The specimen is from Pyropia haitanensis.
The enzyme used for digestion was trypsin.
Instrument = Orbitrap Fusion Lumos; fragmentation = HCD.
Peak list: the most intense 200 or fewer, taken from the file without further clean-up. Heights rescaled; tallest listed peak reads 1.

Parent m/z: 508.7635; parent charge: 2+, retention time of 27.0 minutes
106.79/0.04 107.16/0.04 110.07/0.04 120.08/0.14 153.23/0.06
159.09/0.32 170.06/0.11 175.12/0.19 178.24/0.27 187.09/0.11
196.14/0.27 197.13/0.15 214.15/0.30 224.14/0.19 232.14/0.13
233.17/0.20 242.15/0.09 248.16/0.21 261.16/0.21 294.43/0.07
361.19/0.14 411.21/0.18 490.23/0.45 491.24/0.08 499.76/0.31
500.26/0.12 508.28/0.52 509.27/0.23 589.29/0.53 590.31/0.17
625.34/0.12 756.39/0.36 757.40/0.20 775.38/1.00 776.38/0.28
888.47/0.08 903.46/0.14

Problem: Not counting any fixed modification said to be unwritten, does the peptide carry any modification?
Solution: None to report.

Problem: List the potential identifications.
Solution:
  QLWVEEGR (confidence 0.99)

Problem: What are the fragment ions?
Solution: 159.09 is immonium W, 175.12 is y1, 214.15 is a2, 224.14 is b2-H2O, 232.14 is y2, 242.15 is b2, 361.19 is y3, 411.21 is b3-NH3, 490.23 is y4, 499.76 is precursor-H2O^2+, 589.29 is y5, 775.38 is y6, 776.38 is y6 iso1, 888.47 is y7

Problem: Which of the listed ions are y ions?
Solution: y1, y2, y3, y4, y5, y6 and y7.